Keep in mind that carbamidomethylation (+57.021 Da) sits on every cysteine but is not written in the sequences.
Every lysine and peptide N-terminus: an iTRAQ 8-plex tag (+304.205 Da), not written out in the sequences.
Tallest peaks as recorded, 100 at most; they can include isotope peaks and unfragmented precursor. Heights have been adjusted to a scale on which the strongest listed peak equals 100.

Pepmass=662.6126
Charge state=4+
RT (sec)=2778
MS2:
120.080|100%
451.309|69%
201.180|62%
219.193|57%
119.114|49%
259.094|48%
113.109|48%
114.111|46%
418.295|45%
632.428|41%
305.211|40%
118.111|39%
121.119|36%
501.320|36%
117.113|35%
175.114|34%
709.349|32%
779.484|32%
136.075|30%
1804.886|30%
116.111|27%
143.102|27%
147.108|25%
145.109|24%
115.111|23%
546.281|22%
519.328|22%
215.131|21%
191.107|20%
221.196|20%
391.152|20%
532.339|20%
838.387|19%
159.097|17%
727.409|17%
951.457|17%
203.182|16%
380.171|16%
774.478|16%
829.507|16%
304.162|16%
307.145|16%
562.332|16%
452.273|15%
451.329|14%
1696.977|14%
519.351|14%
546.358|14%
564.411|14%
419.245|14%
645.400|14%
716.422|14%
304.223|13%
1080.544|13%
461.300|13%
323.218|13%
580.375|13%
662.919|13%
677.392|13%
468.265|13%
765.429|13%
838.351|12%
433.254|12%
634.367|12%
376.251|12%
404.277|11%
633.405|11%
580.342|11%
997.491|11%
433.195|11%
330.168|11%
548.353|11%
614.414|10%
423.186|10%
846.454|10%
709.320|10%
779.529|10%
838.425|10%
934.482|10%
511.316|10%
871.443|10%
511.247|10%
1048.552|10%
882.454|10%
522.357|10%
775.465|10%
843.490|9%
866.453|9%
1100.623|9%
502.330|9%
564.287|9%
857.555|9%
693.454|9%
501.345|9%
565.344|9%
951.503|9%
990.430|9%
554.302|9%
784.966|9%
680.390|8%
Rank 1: ITLFLKEDQLEYLEER, confident, 99%
PTMs: only the fixed ones; Matched intensity: 33%
Fragment assignments: y2+ (304.162); y3+ (433.195); y4+ (546.281); y5+ (709.349); y6+ (838.387); y7+ (951.457); b1+ (418.295); b2+ (519.351); b3+ (632.428); b4+ (779.484); b8++ (784.966); b9+ (1696.977); b3-H2O+ (614.414); Y immonium (136.075); intact tag (305.211); reporter (113.109); reporter (114.111); reporter (115.111); reporter (116.111); reporter (117.113); reporter (118.111); reporter (119.114); reporter (121.119)

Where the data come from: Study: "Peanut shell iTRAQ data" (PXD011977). organism=Arachis hypogaea. The peptides come from proteins digested with trypsin. The spectra were recorded on TripleTOF 5600.